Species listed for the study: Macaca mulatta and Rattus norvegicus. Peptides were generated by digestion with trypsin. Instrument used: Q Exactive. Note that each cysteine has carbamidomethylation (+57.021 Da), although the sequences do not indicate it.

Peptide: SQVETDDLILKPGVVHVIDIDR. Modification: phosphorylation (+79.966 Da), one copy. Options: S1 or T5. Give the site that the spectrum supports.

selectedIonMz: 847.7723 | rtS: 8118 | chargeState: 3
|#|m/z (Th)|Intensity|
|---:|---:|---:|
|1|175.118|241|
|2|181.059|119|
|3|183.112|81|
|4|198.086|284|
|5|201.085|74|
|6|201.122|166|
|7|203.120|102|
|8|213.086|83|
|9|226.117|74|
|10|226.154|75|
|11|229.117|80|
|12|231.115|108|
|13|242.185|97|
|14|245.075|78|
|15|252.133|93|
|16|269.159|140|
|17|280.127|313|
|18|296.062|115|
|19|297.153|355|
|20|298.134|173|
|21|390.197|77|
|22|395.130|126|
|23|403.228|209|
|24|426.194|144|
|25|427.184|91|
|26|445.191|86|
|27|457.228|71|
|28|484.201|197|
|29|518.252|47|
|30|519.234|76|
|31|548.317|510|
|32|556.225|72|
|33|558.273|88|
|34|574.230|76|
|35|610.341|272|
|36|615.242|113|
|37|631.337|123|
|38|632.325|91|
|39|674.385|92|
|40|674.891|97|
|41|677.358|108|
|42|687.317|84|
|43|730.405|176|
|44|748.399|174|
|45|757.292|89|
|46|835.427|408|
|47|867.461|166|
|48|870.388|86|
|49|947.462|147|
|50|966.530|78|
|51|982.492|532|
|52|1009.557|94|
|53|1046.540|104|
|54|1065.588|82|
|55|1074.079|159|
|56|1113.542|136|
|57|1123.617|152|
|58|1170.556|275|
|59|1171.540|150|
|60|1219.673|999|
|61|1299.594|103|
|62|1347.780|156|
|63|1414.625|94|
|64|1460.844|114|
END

The residue carrying it is S1: S[Phospho]QVETDDLILKPGVVHVIDIDR. Ion evidence (b3 at 395.130, y19^2+ at 1074.079 and y20^2+ at 1123.617) fits S1, not T5.

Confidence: near certain, 99%
Fragment annotation:
mz,ion
175.118,y1
403.228,y3
518.252,y4
631.337,y5
730.405,y6
867.461,y7
966.530,y8
1065.588,y9
1219.673,y11
610.341,y11^2+
674.385,y12^2+
1460.844,y13
1009.557,y18^2+
1074.079,y19^2+
1123.617,y20^2+
296.062,b2
395.130,b3
198.086,b2-H3PO4
297.153,b3-H3PO4
426.194,b4-H3PO4
757.292,b7-H3PO4
947.462,b17-NH3^2+
201.122,VE-CO internal
226.154,KP internal
229.117,VE internal
242.185,LK internal
445.191,VETD internal
457.228,DDLI internal
674.891,y12^2+ M+1